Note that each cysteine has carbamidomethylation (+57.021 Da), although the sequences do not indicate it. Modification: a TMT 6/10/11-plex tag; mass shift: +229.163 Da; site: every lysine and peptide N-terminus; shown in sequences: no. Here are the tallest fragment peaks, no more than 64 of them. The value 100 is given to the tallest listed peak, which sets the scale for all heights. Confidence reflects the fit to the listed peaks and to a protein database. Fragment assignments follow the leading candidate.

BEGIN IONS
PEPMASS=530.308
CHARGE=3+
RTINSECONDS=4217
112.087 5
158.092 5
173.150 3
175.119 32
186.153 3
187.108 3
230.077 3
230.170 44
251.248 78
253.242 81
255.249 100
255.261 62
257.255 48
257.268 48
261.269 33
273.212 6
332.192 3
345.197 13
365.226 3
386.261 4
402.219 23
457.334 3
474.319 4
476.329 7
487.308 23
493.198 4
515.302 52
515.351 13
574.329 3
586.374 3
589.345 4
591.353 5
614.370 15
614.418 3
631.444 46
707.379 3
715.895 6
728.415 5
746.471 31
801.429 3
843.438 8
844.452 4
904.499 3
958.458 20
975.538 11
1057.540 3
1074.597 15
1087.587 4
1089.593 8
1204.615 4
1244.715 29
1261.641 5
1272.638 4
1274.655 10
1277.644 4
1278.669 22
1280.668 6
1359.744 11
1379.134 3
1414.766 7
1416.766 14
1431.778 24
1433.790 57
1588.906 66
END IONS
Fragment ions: 112.09 is Imm-R-NH3, 158.09 is y1-NH3+, 175.12 is y1+, 230.17 is tag ion, 345.20 is b1+, 365.23 is y4-NH3++, 402.22 is b2+, 487.31 is a3+, 515.30 is b3+, 515.35 is y2-NH3+, 586.37 is a4+, 614.37 is b4+, 614.42 is y3-NH3+, 631.44 is y3+, 728.42 is b5+, 746.47 is y4+, 843.44 is b6+, 958.46 is b7+, 975.54 is y6+, 1057.54 is b8+, 1244.72 is y9+, 1588.91 is p+
Candidate: DGLVNDDVKR (0.99)
Mods: only the fixed ones
Elemental formula: C62[13C]8H119N17[15N]2O22
Theoretical neutral mass: 1587.8986 Da
Matched intensity: 39%
Cleavage: one end was not made by the enzyme
Residues whose order the peaks leave open: none

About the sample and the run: The sample was prepared from Cyprinodon variegatus. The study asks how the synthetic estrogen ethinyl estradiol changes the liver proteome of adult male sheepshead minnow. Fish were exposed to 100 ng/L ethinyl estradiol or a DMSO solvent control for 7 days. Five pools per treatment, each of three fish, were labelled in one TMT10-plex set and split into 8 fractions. Sample conditions: run type: fraction series; material: liver; sex: male; TMT mix: 5 ethinyl estradiol 100 ng/L pools and 5 solvent control (DMSO) pools; time: 7 days exposure. The sample was digested using trypsin. The measurements were made on LTQ Orbitrap Elite.